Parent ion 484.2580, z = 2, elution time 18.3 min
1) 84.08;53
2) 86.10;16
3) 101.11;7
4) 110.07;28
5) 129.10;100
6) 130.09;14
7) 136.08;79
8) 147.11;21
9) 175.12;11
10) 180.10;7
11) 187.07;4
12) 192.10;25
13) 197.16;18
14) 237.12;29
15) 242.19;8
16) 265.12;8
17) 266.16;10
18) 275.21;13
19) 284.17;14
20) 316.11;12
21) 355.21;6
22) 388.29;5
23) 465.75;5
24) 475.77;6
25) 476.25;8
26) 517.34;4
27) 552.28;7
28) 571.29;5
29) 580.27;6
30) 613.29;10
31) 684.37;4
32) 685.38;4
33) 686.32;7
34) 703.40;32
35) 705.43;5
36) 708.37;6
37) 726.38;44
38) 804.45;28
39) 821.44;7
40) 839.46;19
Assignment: YTGEEIKK 0.99
Modifications: none
Molecular formula: C43H70N10O15
Calculated mass: 966.5022 Da
Precursor error: -0.8 ppm
Share of listed intensity explained: 61%
Cleavages seen: 6 of 7
Observed mass: 966.501 Da
Peak assignments: Imm-K-NH3 (84.08); Imm-L/I (86.10); Imm-K (101.11); y1-H2O (129.10); y1-NH3 (130.09); Imm-Y (136.08); y1 (147.11); a2 (237.12); b2 (265.12); y2 (275.21); internal GEE (316.11); y3 (388.29); y4 (517.34); y6-H2O (685.38); y6 (703.40); y7 (804.45)
Probably mixed in: KILEEAHK [z=2] - b2 (242.19); y2 (284.17); y3 (355.21); y5 (613.29); y6 (726.38); y7 (839.46)

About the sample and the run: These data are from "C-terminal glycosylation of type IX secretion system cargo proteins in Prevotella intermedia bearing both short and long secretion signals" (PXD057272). In terms of species, the sample is from Prevotella intermedia ATCC 25611 = DSM 20706. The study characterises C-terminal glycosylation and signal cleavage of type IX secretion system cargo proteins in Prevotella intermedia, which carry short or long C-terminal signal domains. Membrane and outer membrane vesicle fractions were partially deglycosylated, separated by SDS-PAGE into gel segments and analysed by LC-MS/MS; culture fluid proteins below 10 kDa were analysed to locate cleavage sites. Experimental condition: strain: ATCC 25611; medium: brain-heart infusion and tryptic soy broth with hemin, vitamin K and cysteine; time: 24 h growth. Proteins were cut into peptides with trypsin. Acquisition instrument: Orbitrap Fusion Lumos.